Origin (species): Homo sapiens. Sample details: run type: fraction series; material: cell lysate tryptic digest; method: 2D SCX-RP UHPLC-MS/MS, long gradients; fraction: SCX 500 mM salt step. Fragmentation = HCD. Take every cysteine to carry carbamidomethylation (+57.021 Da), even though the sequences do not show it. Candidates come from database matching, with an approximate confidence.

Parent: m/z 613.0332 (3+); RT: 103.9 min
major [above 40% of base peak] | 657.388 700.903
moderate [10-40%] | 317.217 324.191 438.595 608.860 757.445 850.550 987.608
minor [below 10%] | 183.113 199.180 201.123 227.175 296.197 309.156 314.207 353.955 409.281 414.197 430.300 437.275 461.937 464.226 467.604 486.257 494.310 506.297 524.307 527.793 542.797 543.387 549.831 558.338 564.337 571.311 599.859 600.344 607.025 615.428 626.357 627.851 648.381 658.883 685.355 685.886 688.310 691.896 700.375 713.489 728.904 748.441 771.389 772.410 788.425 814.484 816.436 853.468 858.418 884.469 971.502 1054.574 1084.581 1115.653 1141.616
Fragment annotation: 317.217 = y3 +GIK | 430.300 = y4 +I | 543.387 = y5 +L | 713.489 = y7 +VA | 850.550 = y8 +H | 987.608 = y9 +H | 494.310 = y9^2 | 558.338 = y10^2 +Q | 608.860 = y11^2 +T | 657.388 = y12^2 +P | 700.903 = y13^2 +S | 757.445 = y14^2 +L | 324.191 = b3 +(pyro)-QVL | 437.275 = b4 +L | 524.307 = b5 +S | 599.859 = y11-H2O^2 | 600.344 = y11-NH3^2 | 648.381 = y12-H2O^2 | 691.896 = y13-H2O^2 | 748.441 = y14-H2O^2 | 506.297 = b5-H2O | 183.113 = a2 | 296.197 = a3 | 409.281 = a4 | 607.025 = p-H2O^3 | 199.180 = internal LL-CO | 201.123 = internal LS | 227.175 = internal LL | 314.207 = internal LLS | 414.197 = internal SPTQ | 464.226 = internal PTQH
ID: (pyro)-QVLLSPTQHHVALIGIK
Confidence: firm
Other contenders: n/a
PTMs: cyclisation to pyroglutamate on the N-terminus
Mass error: +8.5 ppm
Source protein: Nuclear pore complex protein Nup88 (NUP88, Q99567)
Location: 113-129
Organism: Homo sapiens
Precursor neutral mass: 1836.078 Da
Stretches of unproven order: Q1-L3, V11-A12, G15-K17